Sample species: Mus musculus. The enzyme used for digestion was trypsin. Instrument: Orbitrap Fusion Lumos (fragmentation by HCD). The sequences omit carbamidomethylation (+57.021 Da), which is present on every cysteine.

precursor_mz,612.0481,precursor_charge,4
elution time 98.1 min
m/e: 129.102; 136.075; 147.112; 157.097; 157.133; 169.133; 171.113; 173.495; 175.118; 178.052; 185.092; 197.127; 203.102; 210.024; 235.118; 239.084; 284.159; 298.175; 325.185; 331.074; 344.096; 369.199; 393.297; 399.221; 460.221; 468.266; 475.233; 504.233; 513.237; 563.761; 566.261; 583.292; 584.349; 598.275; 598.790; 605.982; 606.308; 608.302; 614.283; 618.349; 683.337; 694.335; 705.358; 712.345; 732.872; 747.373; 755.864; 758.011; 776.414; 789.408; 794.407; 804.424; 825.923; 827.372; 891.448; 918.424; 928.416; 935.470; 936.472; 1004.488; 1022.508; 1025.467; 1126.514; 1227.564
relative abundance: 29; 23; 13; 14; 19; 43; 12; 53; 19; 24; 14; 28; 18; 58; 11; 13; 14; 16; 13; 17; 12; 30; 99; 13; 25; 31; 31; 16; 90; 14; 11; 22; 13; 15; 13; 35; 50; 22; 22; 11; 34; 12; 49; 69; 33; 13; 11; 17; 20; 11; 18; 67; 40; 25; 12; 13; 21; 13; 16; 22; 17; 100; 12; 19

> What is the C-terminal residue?
R (arginine).

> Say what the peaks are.
y1 +R (175.118) | y3 +GH (369.199) | y4 +V (468.266) | y5 +D (583.292) | y6 +E (712.345) | y7 +D (827.372) | y8 +T (928.416) | y9 +P (1025.467) | y9^2 (513.237) | y10 +T (1126.514) | y10^2 (563.761) | y11 +T (1227.564) | y11^2 (614.283) | y13^3 +PV (475.233) | y14^2 +S (755.864) | y14^3 (504.233) | b2 +VP (197.127) | b6 (705.358) | b7 +V (804.424) | b8 +M (935.470) | b9 +S (1022.508) | y5-17 (566.261) | y6-18 (694.335) | b9-18 (1004.488) | a2 (169.133) | VG-28 internal (129.102) | VG internal (157.097) | SP internal (185.092) | TT internal (203.102) | PH internal (235.118) | SPV internal (284.159) | PVT internal (298.175)

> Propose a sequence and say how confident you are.
VPHLEEVMSPVTTPTDEDVGHR (prob. 0.99)

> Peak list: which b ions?
b2, b6, b7, b8 and b9.

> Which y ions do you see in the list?
y1, y3, y4, y5, y6, y7, y8, y9, y10, y11, y13 and y14.

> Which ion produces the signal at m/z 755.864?
The peak at m/z 755.864 is the ion y14^2, which here means the last 14 residues (SPVTTPTDEDVGHR), charge 2+.